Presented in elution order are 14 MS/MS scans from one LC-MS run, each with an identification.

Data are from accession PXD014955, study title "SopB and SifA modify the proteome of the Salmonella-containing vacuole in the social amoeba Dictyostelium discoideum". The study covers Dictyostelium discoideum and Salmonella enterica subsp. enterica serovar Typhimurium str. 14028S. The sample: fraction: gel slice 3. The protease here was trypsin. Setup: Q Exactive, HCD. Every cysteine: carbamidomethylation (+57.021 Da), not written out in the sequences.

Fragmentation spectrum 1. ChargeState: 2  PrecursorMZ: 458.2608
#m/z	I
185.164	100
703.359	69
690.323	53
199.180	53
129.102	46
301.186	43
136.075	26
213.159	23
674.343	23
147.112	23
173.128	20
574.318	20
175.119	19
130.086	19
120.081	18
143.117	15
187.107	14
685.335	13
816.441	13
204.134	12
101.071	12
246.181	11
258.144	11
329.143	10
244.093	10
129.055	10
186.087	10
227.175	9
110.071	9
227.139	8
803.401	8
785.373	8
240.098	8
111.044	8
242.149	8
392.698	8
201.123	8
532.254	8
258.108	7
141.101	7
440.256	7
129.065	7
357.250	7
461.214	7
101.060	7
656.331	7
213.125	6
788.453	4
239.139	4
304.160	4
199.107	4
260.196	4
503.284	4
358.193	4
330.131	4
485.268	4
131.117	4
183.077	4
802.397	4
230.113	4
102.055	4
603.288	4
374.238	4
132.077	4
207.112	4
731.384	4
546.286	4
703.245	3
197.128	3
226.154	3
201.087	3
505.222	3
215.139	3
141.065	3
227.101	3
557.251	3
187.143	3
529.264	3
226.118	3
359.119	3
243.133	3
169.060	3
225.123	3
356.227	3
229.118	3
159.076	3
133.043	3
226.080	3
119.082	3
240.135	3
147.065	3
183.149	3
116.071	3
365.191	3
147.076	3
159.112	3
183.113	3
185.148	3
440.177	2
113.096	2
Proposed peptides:
- VIEAEQVK: near certain
Assigned peaks: imm Q 101.071; imm E 102.055; y1-H2O 129.102; y1-NH3 130.086; y1 147.112; a2 185.164; b2 213.159; y2 246.181; internal AEQ 329.143; internal EAE 330.131; y3-H2O 356.227; y3 374.238; y4-H2O 485.268; y4 503.284; y5 574.318; y6 703.359; y7 816.441

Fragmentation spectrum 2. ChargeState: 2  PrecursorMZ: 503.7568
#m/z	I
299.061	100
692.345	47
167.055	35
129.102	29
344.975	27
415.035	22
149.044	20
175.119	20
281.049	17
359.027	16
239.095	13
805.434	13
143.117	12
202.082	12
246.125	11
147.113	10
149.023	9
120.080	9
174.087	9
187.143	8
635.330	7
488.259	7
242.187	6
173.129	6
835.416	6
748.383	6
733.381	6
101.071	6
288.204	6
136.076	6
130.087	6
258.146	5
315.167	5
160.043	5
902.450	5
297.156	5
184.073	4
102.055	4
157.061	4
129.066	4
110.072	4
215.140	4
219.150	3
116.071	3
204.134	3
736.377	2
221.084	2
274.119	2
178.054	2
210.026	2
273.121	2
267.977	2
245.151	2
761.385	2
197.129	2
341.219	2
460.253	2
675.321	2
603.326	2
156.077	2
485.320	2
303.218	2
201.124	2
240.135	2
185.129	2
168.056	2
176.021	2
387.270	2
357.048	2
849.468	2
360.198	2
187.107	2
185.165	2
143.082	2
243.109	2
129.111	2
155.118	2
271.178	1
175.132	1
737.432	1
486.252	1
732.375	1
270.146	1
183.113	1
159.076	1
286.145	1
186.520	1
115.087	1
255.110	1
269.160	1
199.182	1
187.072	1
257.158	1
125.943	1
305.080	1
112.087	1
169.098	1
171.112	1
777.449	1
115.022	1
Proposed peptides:
- NSIGFQNAR: near certain
Assigned peaks: imm Q 101.071; imm R-NH3 112.087; imm F 120.080; a2 174.087; y1 175.119; b2-H2O 184.073; b2 202.082; internal SIG-H2O 240.135; internal SIG 258.146; b3-H2O 297.156; b3 315.167; y3 360.198; y4 488.259; y5 635.330; y6-NH3 675.321; y6 692.345; y7 805.434

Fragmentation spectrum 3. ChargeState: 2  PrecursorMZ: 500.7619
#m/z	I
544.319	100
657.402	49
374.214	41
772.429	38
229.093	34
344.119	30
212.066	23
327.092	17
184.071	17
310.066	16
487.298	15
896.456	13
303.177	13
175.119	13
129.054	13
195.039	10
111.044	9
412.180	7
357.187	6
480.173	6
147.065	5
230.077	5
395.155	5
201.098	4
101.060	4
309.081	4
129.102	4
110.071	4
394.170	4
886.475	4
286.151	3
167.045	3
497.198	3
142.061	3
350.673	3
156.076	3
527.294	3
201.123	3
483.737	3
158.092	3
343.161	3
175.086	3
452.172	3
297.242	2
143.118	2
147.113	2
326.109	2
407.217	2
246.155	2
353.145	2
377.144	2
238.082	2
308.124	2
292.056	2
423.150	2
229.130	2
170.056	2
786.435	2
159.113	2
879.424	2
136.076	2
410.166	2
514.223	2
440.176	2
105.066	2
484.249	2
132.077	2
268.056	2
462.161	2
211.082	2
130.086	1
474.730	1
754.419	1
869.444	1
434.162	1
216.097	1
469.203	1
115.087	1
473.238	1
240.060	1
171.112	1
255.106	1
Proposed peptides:
- NNDLGIAGAR: near certain
Assigned peaks: internal LG-CO 143.118; y1-NH3 158.092; internal LG 171.112; y1 175.119; a2 201.098; b2-H2O 211.082; b2-NH3 212.066; b2 229.093; y2-NH3 229.130; internal ND 230.077; y2 246.155; y3-NH3 286.151; y3 303.177; b3-H2O 326.109; b3-NH3 327.092; internal NDL 343.161; b3 344.119; y4-NH3 357.187; y4 374.214; b4-NH3 440.176; y5 487.298; b5-NH3 497.198; b5 514.223; y6-NH3 527.294; y6 544.319; y7 657.402; y8-H2O 754.419; y8 772.429; y9-NH3 869.444; y9 886.475

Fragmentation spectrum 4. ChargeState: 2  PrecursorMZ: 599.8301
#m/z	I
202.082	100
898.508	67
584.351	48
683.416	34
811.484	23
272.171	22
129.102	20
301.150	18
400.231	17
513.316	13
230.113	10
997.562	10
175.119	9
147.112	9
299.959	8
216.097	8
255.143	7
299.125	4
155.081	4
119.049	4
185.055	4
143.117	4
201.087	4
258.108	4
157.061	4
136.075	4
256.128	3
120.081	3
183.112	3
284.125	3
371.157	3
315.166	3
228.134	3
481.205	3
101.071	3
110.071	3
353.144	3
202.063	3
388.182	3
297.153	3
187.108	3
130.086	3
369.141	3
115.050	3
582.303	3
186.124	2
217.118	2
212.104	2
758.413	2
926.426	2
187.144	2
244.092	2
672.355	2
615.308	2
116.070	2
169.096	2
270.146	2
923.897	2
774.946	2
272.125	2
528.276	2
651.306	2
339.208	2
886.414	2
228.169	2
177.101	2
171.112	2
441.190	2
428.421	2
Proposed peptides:
- SNVSQVAIQPR: near certain
Assigned peaks: imm Q 101.071; internal VA-CO 143.117; internal VS-H2O 169.096; internal VA 171.112; y1 175.119; b2-NH3 185.055; internal VS 187.108; b2 202.082; internal SQ 216.097; internal QV 228.134; y2-NH3 255.143; y2 272.171; b3-NH3 284.125; internal VSQ-H2O 297.153; b3 301.150; internal VSQ 315.166; b4-NH3 371.157; b4 388.182; y3 400.231; y4 513.316; y5 584.351; b6 615.308; y6 683.416; y7 811.484; y8 898.508

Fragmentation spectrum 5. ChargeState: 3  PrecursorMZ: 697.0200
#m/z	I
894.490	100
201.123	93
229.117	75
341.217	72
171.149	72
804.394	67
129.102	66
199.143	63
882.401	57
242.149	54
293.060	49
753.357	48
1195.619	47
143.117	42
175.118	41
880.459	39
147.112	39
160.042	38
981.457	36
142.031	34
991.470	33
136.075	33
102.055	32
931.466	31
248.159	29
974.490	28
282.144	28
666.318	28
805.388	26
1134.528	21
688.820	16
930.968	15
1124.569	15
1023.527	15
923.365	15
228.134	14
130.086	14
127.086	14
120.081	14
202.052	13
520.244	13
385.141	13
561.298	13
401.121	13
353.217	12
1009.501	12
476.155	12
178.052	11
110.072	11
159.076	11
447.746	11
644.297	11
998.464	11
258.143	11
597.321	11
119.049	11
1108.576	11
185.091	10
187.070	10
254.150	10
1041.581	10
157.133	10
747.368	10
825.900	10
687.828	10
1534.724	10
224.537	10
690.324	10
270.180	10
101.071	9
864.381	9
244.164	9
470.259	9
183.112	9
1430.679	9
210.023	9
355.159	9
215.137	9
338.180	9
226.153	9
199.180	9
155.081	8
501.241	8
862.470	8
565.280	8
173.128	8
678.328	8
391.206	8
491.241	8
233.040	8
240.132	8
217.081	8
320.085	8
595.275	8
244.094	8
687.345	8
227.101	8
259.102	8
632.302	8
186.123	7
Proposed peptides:
- VEPIKEEPSVVESTTTDTK: near certain
Assigned peaks: imm E 102.055; y1-H2O 129.102; y1-NH3 130.086; y1 147.112; a2 201.123; b2 229.117; y2 248.159; y9^2 491.241; y5 565.280; internal PIKEE 597.321; y6 666.318; y13-NH3^2 688.820; y7 753.357; b15-H2O^2 804.394; y15^2 825.900; y8-H2O 864.381; y8 882.401; y17^2 930.968; y17^2 iso1 931.466; y9 981.457; b9 1009.501; b10 1108.576

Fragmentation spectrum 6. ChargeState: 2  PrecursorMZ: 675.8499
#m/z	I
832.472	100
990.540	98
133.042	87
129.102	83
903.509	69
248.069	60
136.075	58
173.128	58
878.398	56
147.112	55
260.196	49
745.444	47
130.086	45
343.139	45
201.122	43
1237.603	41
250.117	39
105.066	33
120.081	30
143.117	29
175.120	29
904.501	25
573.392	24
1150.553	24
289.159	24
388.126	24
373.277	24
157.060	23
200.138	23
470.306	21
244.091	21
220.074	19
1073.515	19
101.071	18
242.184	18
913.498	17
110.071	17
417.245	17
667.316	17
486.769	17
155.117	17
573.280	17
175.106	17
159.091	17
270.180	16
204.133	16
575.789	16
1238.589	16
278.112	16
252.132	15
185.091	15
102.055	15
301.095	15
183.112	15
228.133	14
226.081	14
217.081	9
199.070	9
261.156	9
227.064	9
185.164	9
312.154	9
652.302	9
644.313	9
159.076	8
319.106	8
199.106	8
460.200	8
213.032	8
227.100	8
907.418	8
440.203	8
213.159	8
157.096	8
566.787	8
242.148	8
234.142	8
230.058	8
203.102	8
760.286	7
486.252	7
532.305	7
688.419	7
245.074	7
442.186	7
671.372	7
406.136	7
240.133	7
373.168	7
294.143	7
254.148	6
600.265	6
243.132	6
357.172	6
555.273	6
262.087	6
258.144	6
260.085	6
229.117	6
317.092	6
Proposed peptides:
- ISCSASGDSLILK: near certain
Assigned peaks: y1-H2O 129.102; y1-NH3 130.086; imm C(cam) 133.042; y1 147.112; a2 173.128; b2-H2O 183.112; b2 201.122; y2-H2O 242.184; internal SGD 260.085; y2 260.196; internal CSA-H2O 301.095; internal CSA 319.106; b3-H2O 343.139; internal GDSL 373.168; y3 373.277; internal SCSA 406.136; y10-H2O^2 486.769; y11-H2O^2 566.787; y5 573.392; y11^2 575.789; y6 688.419; y7 745.444; b8-H2O 760.286; y8 832.472; y9 903.509; y10 990.540; y12 1237.603

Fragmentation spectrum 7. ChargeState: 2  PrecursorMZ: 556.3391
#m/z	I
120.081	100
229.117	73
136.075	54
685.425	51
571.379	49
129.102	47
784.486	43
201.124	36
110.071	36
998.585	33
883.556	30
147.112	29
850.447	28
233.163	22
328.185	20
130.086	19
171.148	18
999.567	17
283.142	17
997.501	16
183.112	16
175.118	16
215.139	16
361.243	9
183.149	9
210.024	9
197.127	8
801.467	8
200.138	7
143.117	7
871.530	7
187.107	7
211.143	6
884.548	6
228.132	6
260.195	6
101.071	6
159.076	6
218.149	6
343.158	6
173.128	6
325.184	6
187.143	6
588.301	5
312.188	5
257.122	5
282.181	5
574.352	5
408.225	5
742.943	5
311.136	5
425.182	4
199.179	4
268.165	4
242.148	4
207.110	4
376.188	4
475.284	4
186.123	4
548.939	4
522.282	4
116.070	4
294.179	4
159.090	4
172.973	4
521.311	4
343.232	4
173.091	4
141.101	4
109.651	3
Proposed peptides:
- IDVVNPLTIK: near certain
Assigned peaks: y1-H2O 129.102; y1-NH3 130.086; y1 147.112; a2 201.124; b2 229.117; y2 260.195; internal PLT-H2O 294.179; internal PLT 312.188; internal NPL 325.184; b3 328.185; y3-H2O 343.232; y3 361.243; y5 571.379; y6 685.425; y7 784.486; y8 883.556; y9 998.585

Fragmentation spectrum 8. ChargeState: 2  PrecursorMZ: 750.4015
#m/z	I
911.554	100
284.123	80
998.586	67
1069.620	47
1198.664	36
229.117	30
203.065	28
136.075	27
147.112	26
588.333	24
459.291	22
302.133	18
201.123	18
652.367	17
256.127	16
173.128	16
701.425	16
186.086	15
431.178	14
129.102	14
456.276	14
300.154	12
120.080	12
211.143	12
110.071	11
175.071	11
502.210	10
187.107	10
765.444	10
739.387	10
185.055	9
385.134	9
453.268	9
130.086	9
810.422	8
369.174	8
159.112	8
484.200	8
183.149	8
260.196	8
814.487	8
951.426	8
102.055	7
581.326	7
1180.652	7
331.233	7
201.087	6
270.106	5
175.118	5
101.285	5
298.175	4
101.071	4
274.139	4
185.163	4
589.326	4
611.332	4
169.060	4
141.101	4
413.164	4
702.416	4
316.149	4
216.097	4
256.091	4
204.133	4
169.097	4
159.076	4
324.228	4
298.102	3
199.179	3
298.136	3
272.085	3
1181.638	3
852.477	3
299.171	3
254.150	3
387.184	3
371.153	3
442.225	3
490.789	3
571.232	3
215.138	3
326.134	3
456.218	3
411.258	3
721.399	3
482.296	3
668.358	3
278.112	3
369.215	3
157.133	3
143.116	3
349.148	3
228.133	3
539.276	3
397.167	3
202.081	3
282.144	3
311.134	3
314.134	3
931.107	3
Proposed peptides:
- DSVEASPLIEQAIK: near certain
Assigned peaks: imm Q 101.071; imm E 102.055; y1-H2O 129.102; y1-NH3 130.086; y1 147.112; internal AS 159.076; internal SV-CO 159.112; internal SV-H2O 169.097; a2 175.071; internal PL-CO 183.149; b2-H2O 185.055; internal SV 187.107; internal EA 201.087; internal VE-CO 201.123; b2 203.065; internal PL 211.143; internal VE 229.117; internal ASP 256.127; y2 260.196; a3 274.139; internal VEA-H2O 282.144; b3-H2O 284.123; internal SVE-H2O 298.136; internal SPL 298.175; internal VEA 300.154; b3 302.133; internal SVE 316.149; internal PLI 324.228; y3 331.233; internal ASPL 369.215; internal SVEA 387.184; internal SPLI 411.258; b4-H2O 413.164; b4 431.178; internal IEQA 442.225; internal PLIE 453.268; y8^2 456.276; y4 459.291; b5-H2O 484.200; y9-H2O^2 490.789; b5 502.210; b6-H2O 571.232; internal PLIEQ 581.326; y5 588.333; internal PLIEQA 652.367; y8 911.554; y9 998.586; y10 1069.620; y11-H2O 1180.652; y11-NH3 1181.638; y11 1198.664

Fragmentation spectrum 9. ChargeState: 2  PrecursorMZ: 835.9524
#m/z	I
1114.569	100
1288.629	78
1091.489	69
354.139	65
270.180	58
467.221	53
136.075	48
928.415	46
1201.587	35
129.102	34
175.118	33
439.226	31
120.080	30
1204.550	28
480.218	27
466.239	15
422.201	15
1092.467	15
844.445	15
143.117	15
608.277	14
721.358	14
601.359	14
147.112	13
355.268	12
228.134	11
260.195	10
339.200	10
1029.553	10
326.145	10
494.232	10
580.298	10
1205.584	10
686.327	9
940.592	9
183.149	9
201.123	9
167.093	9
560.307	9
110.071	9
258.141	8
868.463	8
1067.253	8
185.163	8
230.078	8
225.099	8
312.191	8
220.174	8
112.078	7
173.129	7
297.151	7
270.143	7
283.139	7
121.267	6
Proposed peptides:
- VGIISSPTAEDIALER: very likely
Assigned peaks: a2 129.102; y1 175.118; internal PTA 270.143; b3 270.180; y5 601.359; y10 1114.569; y12 1288.629

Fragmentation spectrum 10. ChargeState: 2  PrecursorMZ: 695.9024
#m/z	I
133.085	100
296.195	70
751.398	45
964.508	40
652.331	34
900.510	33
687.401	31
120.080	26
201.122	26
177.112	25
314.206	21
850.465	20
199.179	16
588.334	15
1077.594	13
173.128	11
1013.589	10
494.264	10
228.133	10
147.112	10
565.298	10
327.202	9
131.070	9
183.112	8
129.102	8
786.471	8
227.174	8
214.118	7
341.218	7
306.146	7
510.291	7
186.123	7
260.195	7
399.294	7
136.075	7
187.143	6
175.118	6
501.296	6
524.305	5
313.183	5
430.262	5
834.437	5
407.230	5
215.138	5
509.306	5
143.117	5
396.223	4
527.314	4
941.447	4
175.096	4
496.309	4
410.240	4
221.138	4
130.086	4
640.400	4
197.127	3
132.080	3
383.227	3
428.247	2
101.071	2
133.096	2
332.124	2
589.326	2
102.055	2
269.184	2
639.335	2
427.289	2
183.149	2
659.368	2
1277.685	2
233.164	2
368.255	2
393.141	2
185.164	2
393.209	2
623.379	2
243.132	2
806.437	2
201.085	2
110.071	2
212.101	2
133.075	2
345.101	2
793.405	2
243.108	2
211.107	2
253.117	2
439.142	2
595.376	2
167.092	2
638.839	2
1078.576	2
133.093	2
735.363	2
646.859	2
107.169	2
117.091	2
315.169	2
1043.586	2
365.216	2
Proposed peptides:
- LSLINVVSASM[+15.9949]IK: near certain
Assigned peaks: y1-H2O 129.102; y1-NH3 130.086; y1 147.112; a2 173.128; b2-H2O 183.112; internal NV-CO 186.123; internal LI-CO 199.179; b2 201.122; internal NV 214.118; internal LI 227.174; internal IN 228.133; y2 260.195; b3-H2O 296.195; internal NVV 313.183; b3 314.206; internal INV 327.202; internal LIN 341.218; internal SASM[+15.9949] 393.141; a4 399.294; y3 407.230; b4 427.289; internal SLIN 428.247; y4-CH4SO 430.262; y4 494.264; b5-NH3 524.305; y5 565.298; y6-CH4SO 588.334; b6-NH3 623.379; b6 640.400; y6 652.331; y7-CH4SO 687.401; y7 751.398; y8-CH4SO 786.471; y8 850.465; y9-CH4SO 900.510; y9 964.508; y10-CH4SO 1013.589; y10 1077.594

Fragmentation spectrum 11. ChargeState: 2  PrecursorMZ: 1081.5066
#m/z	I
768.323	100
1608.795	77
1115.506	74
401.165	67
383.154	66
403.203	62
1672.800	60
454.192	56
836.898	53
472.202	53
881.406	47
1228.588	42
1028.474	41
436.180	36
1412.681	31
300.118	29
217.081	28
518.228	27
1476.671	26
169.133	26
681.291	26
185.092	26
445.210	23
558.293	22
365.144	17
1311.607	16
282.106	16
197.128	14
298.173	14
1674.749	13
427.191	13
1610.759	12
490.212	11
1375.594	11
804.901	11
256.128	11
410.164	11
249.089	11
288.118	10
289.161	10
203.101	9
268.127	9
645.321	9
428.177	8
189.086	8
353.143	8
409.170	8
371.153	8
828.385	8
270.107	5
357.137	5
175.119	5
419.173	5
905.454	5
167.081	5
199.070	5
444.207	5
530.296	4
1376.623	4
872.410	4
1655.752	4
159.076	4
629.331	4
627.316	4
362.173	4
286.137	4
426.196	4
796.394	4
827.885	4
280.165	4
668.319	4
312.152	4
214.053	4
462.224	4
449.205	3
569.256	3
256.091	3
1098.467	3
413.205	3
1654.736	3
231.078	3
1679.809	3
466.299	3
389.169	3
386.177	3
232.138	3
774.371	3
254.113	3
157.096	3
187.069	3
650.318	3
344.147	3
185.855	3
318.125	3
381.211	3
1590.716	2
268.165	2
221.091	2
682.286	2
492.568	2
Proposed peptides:
- DTTTAPVTM[+15.9949]LSFISYDNGGR: near certain
Assigned peaks: internal PV-CO 169.133; y1 175.119; internal TT-H2O 185.092; a2 189.086; internal PV 197.128; b2-H2O 199.070; internal TT 203.101; b2 217.081; internal TM[+15.9949]-H2O 231.078; y2 232.138; internal TM[+15.9949] 249.089; internal APV 268.165; internal PVT-H2O 280.165; y3 289.161; internal PVT 298.173; b3-H2O 300.118; b3 318.125; internal TM[+15.9949]L 362.173; y4-NH3 386.177; b4-H2O 401.165; y4 403.203; b4 419.173; internal PVTM[+15.9949] 445.210; internal TM[+15.9949]LS 449.205; b5-H2O 472.202; b5 490.212; y5 518.228; internal PVTM[+15.9949]L 558.293; b6-H2O 569.256; internal PVTM[+15.9949]LS 645.321; b7-H2O 668.319; y6 681.291; y7 768.323; y15-CH4SO^2 804.901; y15-NH3^2 828.385; y15^2 836.898; y16^2 872.410; y8 881.406; y9 1028.474; y10 1115.506; y11 1228.588; y13-CH4SO 1412.681; y13 1476.671; y15-CH4SO 1608.795; y15-NH3 1655.752; y15 1672.800

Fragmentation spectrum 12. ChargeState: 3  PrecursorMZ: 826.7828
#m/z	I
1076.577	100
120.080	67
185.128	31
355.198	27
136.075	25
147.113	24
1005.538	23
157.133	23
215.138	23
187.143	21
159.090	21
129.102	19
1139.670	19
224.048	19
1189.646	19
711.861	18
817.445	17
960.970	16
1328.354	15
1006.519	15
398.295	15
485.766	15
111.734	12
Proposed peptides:
- AITSITFSPSGNLIASTSEDLLIK: very likely
Assigned peaks: imm F 120.080; y1-H2O 129.102; y1 147.113; a2 157.133; b2 185.128; y3^2 187.143; internal IT 215.138; b4-H2O 355.198; y10 1076.577; y11 1189.646

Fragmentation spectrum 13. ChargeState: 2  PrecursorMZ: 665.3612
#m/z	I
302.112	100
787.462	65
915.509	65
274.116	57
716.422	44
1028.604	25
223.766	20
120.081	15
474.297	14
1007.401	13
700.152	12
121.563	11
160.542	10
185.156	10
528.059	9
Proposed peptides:
- DWLQAIESVIR: near certain
Assigned peaks: a2 274.116; b2 302.112; y4 474.297; y6 716.422; y7 787.462; y8 915.509; y9 1028.604

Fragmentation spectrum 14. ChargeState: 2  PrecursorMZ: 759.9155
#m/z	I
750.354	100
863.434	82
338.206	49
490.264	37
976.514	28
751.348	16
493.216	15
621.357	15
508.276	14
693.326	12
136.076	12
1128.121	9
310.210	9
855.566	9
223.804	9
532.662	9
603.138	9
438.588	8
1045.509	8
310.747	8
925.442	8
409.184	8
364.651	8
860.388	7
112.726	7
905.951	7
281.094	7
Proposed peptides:
- QLISTILGSIACSR: very likely
Assigned peaks: b3-NH3 338.206; y4 493.216; y6 693.326; y7 750.354; y8 863.434; y9 976.514